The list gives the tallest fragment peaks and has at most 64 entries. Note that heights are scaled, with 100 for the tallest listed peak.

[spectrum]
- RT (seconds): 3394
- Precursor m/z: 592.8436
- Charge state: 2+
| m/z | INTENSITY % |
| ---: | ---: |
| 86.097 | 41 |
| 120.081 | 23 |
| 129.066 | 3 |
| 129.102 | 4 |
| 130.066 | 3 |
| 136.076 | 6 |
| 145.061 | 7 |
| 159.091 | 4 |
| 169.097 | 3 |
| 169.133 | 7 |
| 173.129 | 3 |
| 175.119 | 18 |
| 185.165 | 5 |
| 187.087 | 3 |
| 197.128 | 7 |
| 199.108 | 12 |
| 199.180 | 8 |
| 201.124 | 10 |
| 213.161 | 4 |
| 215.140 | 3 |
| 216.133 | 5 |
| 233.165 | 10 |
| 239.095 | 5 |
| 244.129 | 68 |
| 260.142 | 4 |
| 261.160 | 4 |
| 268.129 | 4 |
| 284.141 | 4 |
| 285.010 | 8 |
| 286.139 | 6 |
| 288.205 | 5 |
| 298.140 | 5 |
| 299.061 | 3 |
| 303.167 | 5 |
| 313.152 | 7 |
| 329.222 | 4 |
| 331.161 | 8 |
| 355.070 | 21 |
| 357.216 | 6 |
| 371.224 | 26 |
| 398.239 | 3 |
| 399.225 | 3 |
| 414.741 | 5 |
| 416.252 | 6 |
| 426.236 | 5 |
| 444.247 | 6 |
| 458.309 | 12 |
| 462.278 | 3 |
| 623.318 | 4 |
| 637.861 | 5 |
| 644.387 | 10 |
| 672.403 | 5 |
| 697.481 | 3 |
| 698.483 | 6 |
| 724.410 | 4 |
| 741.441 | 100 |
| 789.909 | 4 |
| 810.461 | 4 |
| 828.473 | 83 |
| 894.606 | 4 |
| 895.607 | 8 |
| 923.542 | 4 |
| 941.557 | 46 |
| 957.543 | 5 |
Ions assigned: imm L/I = 86.097; b2 = 145.061; imm W = 159.091; internal LS-CO = 173.129; y1 = 175.119; internal VL-CO = 185.165; internal LS = 201.124; internal VL = 213.161; a3 = 216.133; b3 = 244.129; internal PW = 284.141; y2 = 288.205; a4 = 329.222; b4 = 357.216; y6^2+ = 371.224; y7^2+ = 414.741; a5 = 416.252; b5-H2O = 426.236; b5 = 444.247; y4 = 458.309; y8-H2O^2+ = 462.278; y5 = 644.387; y6-NH3 = 724.410; y6 = 741.441; y7-H2O = 810.461; y7 = 828.473; y8-H2O = 923.542; y8 = 941.557
Match: SGVLSPWGLLR
Conf.: secure
Lower-ranked matches: nothing close
Calculated mass: 1183.6713 Da; Share of listed intensity explained: 69%; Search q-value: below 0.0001; Protein match: Coproporphyrinogen III oxidase (hemG, Q0RNY4); Residues: 112-122; Taxon: Frankia alni; Observed mass: 1183.673 Da

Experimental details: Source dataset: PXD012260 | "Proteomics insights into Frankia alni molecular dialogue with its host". The sample was obtained from Frankia alni ACN14a. Sample details: strain: ACN14a. The proteins underwent trypsin digestion. Instrument | Q Exactive.